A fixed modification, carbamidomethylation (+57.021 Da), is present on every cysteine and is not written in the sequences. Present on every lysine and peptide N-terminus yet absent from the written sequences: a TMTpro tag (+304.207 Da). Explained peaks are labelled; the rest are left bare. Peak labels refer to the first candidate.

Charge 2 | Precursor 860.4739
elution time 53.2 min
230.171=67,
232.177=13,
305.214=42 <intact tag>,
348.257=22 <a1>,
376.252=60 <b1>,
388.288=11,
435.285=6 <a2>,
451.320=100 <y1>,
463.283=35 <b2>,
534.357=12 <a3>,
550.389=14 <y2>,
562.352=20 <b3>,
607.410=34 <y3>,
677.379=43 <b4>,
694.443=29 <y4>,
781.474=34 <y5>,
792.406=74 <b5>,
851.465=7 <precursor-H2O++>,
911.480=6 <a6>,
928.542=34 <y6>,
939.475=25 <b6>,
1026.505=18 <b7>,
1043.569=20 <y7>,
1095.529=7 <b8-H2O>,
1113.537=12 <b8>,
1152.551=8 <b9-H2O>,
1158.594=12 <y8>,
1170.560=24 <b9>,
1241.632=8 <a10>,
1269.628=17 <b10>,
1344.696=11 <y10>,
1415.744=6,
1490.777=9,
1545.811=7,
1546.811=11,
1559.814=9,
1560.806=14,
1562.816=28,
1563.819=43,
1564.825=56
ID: ASVDDFSSGVK
P(correct): 99%
Molecular formula: C63[13C]14H124N14[15N]4O25
Calculated mass: 1718.9336 Da
Intensity explained: 73%
Bonds covered: 10 of 10
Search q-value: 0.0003
Precursor neutral mass: 1718.933 Da

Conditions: Sample from Arabidopsis thaliana. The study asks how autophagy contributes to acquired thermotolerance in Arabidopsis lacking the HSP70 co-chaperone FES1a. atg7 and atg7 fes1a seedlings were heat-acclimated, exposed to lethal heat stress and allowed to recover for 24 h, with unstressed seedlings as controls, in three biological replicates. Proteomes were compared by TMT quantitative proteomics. The sample: material: seedlings; medium: MS solid medium. For digestion, trypsin was used. Spectra from Q Exactive HF, fragmentation method HCD.